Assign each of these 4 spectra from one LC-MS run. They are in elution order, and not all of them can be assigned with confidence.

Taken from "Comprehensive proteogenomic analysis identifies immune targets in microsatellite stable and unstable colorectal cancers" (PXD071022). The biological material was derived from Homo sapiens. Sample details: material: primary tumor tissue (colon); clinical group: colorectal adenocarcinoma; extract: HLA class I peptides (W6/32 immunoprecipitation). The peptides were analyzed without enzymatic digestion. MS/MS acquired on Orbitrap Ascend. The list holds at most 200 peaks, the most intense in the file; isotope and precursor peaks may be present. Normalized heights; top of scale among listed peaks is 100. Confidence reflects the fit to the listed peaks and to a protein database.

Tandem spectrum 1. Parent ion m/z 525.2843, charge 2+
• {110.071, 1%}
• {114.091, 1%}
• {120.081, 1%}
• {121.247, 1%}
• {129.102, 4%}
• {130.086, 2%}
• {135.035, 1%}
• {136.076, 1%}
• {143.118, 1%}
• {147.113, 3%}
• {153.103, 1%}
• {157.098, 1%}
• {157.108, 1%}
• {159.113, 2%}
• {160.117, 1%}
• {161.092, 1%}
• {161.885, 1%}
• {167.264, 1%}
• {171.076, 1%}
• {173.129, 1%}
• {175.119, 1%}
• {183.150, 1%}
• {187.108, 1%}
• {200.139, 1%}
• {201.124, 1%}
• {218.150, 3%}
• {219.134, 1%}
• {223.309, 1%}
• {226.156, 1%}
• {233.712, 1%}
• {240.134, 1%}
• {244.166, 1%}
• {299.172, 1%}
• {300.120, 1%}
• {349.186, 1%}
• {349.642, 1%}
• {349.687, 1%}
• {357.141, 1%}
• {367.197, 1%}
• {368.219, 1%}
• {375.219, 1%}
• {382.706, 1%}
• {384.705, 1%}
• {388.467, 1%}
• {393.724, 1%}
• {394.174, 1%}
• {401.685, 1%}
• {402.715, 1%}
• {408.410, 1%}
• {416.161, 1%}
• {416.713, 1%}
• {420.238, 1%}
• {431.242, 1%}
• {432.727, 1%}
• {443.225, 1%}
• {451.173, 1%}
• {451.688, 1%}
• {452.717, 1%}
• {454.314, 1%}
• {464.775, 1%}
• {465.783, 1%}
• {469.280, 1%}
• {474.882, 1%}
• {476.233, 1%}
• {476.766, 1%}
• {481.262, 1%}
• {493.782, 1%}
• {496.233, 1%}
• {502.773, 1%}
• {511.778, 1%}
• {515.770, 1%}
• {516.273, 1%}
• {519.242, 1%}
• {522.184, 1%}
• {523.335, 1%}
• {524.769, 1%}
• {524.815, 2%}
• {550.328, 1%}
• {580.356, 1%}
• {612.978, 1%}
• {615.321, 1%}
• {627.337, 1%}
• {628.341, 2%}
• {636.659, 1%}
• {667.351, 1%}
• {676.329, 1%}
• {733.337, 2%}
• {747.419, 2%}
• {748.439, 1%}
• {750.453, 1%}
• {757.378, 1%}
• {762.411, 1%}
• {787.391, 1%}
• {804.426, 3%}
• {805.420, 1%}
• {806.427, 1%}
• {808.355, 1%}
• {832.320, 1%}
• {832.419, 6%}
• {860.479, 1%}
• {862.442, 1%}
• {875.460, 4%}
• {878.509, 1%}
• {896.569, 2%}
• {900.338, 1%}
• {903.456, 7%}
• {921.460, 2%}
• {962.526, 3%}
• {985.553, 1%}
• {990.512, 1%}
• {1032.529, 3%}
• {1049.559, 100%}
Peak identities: none
Leading candidate: no peptide assigned

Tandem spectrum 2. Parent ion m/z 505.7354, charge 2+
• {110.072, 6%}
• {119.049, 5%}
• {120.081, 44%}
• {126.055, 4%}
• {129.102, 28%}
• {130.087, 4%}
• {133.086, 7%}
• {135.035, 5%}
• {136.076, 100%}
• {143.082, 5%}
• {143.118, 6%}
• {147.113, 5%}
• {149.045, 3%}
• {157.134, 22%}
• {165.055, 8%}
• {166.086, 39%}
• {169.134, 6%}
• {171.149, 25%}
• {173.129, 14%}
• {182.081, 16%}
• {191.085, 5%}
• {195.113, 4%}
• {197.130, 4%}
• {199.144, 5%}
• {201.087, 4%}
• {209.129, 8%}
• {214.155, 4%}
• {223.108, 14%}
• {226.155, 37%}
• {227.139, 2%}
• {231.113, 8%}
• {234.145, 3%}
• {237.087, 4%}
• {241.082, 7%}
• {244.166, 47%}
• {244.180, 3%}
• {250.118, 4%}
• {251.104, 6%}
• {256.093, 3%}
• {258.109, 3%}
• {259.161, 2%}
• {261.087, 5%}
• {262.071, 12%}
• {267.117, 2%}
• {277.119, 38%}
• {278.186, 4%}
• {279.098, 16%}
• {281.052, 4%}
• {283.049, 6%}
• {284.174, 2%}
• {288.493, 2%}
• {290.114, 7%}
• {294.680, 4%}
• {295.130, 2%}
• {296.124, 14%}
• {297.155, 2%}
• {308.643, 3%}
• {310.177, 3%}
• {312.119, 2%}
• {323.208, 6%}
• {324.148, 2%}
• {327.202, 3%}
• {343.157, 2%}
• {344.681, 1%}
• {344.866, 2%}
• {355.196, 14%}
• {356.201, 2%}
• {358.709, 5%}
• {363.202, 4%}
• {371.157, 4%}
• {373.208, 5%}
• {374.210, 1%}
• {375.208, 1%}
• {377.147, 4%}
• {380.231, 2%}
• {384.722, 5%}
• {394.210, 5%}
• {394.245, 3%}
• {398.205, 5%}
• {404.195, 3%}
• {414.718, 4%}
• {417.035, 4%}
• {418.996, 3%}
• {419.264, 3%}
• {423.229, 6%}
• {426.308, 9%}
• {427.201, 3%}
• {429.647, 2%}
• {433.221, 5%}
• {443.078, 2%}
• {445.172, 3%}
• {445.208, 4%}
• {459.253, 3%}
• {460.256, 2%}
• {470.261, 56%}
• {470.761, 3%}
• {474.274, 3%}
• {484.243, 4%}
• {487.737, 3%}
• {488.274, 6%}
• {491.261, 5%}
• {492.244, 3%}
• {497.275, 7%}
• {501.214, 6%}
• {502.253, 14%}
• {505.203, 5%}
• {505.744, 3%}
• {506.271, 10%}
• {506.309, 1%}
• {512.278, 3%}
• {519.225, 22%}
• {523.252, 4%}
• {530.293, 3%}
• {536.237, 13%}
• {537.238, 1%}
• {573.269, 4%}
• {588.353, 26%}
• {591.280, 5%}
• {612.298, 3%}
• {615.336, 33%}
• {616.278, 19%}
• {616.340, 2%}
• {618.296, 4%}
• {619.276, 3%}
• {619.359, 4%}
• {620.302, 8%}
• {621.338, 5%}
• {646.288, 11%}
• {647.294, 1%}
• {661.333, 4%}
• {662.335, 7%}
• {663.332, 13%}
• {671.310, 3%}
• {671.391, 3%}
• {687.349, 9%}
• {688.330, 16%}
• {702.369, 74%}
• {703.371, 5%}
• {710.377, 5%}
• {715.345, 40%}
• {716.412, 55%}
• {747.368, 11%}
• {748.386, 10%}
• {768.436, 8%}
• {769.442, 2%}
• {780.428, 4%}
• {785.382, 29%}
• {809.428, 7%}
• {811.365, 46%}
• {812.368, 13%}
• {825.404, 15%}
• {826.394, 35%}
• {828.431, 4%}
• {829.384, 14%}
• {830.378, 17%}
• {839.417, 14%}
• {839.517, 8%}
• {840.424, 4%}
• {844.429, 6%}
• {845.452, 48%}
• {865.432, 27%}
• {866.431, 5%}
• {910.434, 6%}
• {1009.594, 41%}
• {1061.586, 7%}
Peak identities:
182.08	y1
296.12	y2
492.24	y4
404.20	b4
519.23	b5
616.28	b6
308.64	b6^2
715.35	b7
829.38	b8
279.10	y2-NH3
646.29	y6-H2O
501.21	b5-H2O
191.09	a2
687.35	a7
398.21	int(KGDP)
136.08	imm Y
647.29	y6-H2O+i
Leading candidate: SMKGDPVNY
Reliability: 0.80
Apparently also in the isolation window: GSYSLEEPK/2 at m/z 505.25, with y1 147.11, y2 244.17, y3 373.21, y4 502.25, y5 615.34, y6 702.37, y7 865.43

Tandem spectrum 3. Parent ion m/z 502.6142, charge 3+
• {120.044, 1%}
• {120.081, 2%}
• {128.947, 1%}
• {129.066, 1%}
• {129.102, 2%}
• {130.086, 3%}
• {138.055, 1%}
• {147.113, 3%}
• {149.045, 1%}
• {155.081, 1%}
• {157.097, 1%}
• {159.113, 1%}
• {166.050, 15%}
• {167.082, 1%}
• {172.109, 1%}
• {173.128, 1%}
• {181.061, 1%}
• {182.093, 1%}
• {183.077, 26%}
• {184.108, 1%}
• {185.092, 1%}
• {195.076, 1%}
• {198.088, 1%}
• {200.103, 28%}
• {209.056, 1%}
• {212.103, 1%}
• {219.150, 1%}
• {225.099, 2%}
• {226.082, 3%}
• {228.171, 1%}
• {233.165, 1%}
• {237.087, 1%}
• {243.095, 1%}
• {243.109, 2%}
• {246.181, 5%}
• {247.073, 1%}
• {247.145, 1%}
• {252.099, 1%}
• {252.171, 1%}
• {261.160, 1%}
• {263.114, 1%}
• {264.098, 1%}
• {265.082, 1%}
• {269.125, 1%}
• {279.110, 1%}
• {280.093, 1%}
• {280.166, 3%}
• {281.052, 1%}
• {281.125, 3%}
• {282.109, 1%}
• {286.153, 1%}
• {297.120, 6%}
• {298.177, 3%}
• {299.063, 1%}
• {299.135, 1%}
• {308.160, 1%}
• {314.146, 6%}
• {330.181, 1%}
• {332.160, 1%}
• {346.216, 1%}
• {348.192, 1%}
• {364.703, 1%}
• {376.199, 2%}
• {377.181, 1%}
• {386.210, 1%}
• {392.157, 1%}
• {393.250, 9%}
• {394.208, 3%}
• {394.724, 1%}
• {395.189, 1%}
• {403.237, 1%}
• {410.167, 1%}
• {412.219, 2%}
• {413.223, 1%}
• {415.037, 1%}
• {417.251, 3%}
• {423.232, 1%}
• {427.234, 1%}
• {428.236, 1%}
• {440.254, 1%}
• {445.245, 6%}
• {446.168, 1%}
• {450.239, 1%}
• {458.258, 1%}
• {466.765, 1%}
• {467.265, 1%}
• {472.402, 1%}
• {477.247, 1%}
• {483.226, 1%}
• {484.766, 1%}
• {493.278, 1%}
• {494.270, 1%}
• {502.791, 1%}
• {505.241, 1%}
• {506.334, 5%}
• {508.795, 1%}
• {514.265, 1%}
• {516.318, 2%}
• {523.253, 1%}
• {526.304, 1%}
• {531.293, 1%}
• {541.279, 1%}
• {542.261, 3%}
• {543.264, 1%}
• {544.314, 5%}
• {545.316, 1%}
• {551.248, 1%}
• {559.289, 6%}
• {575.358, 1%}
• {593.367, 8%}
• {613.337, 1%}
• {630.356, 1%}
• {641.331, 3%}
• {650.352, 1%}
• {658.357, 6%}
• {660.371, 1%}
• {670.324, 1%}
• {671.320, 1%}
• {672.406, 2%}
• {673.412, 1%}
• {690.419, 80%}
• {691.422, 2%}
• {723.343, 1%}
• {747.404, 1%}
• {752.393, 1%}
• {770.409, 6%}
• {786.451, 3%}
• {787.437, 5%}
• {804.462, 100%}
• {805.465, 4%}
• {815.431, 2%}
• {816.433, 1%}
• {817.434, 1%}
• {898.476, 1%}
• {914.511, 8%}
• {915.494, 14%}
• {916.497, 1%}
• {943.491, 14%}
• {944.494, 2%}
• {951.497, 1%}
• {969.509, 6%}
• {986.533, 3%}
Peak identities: none
Leading candidate: no confident match
Part of the spectrum fits: AQNPSLFVK/2 at m/z 502.28, with y1 147.11, b2 200.10, y2 246.18, b3 314.15, y3 393.25, y4 506.33, y5 593.37, y6 690.42, y7 804.46

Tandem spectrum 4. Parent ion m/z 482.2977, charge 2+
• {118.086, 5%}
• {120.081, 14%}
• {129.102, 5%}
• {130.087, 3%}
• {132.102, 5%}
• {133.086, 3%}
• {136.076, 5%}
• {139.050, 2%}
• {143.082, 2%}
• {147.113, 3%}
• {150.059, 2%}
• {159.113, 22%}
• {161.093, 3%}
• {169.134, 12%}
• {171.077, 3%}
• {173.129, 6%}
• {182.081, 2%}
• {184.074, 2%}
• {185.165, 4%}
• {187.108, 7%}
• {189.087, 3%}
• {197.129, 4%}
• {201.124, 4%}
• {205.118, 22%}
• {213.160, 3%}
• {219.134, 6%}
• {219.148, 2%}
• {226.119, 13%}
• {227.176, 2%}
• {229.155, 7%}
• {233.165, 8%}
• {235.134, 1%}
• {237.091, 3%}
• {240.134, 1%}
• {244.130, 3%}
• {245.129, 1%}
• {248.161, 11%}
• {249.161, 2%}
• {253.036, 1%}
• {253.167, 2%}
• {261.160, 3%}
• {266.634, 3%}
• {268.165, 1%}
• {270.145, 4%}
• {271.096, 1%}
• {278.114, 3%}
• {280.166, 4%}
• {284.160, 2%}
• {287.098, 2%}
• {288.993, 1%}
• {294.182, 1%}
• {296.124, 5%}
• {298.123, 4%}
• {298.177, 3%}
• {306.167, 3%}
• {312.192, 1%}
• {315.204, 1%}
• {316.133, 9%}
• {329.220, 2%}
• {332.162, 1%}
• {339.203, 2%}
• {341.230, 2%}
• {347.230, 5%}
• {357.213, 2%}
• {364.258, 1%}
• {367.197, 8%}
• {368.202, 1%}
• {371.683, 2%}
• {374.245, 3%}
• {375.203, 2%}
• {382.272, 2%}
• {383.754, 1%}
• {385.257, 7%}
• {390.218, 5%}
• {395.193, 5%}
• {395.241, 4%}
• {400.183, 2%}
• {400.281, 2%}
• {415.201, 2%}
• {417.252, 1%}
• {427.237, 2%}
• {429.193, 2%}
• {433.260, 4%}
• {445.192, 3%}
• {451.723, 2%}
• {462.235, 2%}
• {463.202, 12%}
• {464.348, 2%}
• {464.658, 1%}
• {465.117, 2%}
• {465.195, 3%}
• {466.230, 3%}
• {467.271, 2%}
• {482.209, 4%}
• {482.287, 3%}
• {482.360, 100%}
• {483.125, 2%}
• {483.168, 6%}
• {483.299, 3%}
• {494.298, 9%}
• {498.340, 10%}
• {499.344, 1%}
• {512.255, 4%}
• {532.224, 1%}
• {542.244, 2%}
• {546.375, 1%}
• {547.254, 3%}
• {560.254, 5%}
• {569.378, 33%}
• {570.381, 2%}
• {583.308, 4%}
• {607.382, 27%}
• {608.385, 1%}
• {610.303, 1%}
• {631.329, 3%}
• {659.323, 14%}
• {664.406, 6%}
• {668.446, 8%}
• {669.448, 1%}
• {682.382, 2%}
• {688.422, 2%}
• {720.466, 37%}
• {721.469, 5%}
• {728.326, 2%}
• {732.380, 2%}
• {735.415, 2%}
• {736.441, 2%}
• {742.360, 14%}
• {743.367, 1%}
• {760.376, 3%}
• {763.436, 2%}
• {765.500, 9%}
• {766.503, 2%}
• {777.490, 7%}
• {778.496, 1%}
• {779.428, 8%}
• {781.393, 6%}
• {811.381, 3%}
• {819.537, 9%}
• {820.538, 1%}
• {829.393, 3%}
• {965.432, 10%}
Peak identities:
147.11	y1
248.16	y2
347.23	y3
494.30	y4
607.38	y5
720.47	y6
819.54	y7
244.13	b3
357.21	b4
129.10	y1-H2O
130.09	y1-NH3
329.22	y3-H2O
226.12	b3-H2O
339.20	b4-H2O
374.25	int(LLF)
120.08	imm F
249.16	y2+i
608.39	y5+i
721.47	y6+i
820.54	y7+i
Leading candidate: GSVLLFVTK
Reliability: 0.99